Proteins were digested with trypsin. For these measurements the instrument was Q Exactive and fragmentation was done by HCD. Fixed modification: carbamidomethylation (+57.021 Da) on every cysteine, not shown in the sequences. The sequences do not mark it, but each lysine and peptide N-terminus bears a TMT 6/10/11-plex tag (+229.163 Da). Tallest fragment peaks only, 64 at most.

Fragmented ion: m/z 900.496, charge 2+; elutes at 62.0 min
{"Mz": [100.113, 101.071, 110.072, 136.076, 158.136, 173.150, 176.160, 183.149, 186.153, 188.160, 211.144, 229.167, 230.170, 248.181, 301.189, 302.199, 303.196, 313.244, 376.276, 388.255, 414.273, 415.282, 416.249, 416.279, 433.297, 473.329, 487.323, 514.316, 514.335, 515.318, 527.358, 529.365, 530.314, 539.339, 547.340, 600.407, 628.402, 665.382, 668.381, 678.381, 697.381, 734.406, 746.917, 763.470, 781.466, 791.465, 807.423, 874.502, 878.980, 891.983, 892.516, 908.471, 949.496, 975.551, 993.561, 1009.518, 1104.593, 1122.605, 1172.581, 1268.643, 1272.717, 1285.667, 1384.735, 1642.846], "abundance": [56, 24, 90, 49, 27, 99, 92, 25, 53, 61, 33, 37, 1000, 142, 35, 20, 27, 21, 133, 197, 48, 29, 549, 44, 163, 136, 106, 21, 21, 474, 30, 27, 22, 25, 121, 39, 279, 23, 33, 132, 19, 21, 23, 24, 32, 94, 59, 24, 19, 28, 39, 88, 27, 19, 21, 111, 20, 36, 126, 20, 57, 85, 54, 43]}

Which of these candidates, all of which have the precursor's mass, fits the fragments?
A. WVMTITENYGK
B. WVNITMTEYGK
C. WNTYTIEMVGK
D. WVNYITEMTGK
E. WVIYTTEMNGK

The peptide is WVIYTTEMNGK (E). Count of matched b and y ions: 6 for A, 6 for B, 5 for C, 7 for D and 17 for E.

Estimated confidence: secure
Matched peaks: {"imm Y": 136.076, "cleaved tag": 230.170, "y(1)": 376.276, "a(1)": 388.255, "b(1)": 416.249, "y(2)": 433.297, "a(2)": 487.323, "b(2)": 515.318, "y(3)-NH3": 530.314, "y(3)": 547.340, "a(3)": 600.407, "b(3)": 628.402, "y(4)": 678.381, "a(4)": 763.470, "b(4)": 791.465, "y(5)": 807.423, "b(5)-H2O": 874.502, "precursor-NH3++": 891.983, "b(5)": 892.516, "y(6)": 908.471, "b(6)-H2O": 975.551, "b(6)": 993.561, "y(7)": 1009.518, "b(7)-H2O": 1104.593, "b(7)": 1122.605, "y(8)": 1172.581, "y(9)-NH3": 1268.643, "y(9)": 1285.667, "y(10)": 1384.735}